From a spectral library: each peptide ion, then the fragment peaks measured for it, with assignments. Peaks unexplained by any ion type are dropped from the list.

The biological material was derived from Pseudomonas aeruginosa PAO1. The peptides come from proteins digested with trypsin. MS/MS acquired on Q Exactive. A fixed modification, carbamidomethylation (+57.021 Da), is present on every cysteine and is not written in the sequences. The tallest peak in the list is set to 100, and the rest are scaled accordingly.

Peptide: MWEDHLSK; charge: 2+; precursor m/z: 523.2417
159.091	35	immonium W
234.145	16	y2
251.150	18	int(HL)
253.093	16	int(DH)
290.132	100	a2
318.127	18	b2
338.180	7	int(HLS)
347.231	10	y3
364.127	21	int(EDH-H2O)
382.136	49	int(EDH)
449.213	17	y7-NH3^2+
484.290	28	y4
495.223	21	int(EDHL)
599.316	21	y5
699.260	8	b5
710.345	23	y6-H2O
728.356	56	y6
914.433	41	y7
Confidence in the match: very high

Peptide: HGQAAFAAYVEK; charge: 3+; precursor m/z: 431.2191
191.117	10	int(AF-CO)
195.087	32	b2
207.112	100	int(AY-CO)
219.113	9	int(AF)
235.107	32	int(AY)
235.143	10	int(YV-CO)
258.144	47	y2-H2O
263.139	7	int(YV)
276.155	37	y2
290.148	20	int(AAF)
305.135	26	b3-H2O
306.144	23	int(AAY)
323.146	50	b3
375.223	37	y3
394.182	96	b4
437.224	23	a5
465.219	99	b5
538.286	24	y4
584.296	7	a6
609.323	47	y5
612.286	31	b6
827.427	11	y7
Confidence in the match: very high

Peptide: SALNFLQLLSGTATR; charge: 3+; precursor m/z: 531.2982
159.076	8	b2
175.119	20	y1
228.133	7	int(LN)
242.149	5	int(LQ)
259.139	5	y2-NH3
262.118	7	int(NF)
347.204	5	y3
368.194	6	b4-H2O
375.202	10	int(LNF)
505.274	41	y5
515.260	6	b5-H2O
516.249	9	b5-NH3
533.273	22	b5
574.295	19	y6-H2O
592.304	100	y6
705.388	45	y7
757.390	9	b7-NH3
818.466	8	y8
Confidence in the match: very high

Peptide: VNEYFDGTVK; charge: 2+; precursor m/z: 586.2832
186.124	13	a2
197.093	31	b2-NH3
214.118	81	b2
216.098	54	int(NE-CO)
226.082	14	int(NE-H2O)
244.092	21	int(NE)
246.181	14	y2
326.135	22	b3-NH3
343.161	30	b3
386.241	15	y4-H2O
404.249	99	y4
519.277	29	y5
666.345	100	y6
829.414	79	y7
958.447	56	y8
1072.501	25	y9
Confidence in the match: very high